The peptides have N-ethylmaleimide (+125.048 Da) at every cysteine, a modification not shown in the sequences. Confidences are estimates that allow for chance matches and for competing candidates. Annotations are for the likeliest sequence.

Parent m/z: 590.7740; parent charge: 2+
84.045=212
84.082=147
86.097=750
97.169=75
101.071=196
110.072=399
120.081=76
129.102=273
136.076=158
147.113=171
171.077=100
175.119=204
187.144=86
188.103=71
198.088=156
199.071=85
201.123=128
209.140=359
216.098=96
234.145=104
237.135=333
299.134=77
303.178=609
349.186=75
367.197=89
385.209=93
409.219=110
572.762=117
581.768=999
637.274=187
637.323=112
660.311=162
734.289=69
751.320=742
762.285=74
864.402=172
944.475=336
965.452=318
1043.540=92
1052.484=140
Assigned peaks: 175.119 (y1 +R) | 409.219 (y3 +YA) | 637.274 (y4 +C) | 751.320 (y5 +N) | 864.402 (y6 +I) | 965.452 (y7 +T) | 1052.484 (y8 +S) | 216.098 (b2 +QS) | 734.289 (y5-NH3) | 198.088 (b2-H2O) | 199.071 (b2-NH3) | 299.134 (b3-H2O) | 101.071 (a1) | 188.103 (a2) | 581.768 (prec-H2O^2+) | 84.045 (Q-NH3 immonium) | 86.097 (L/I immonium) | 136.076 (Y immonium)
Suggested sequence: QSTINCYAR
Assignment confidence: 99%
Modifications: only the fixed ones
Calculated monoisotopic mass: 1179.5343 Da
Backbone bonds with an ion: 7 of 8
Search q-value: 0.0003
Species: Drosophila melanogaster
Stretches of unproven order: Y7-A8

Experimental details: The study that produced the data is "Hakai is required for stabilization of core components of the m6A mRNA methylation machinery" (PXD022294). The sample under study is from Drosophila melanogaster. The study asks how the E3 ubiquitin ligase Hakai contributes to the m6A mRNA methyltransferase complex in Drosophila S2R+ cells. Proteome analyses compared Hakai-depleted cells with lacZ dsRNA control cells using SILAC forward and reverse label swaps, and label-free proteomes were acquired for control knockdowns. The protease here was trypsin. Instrument used: Q Exactive Plus. Fragmentation used: HCD.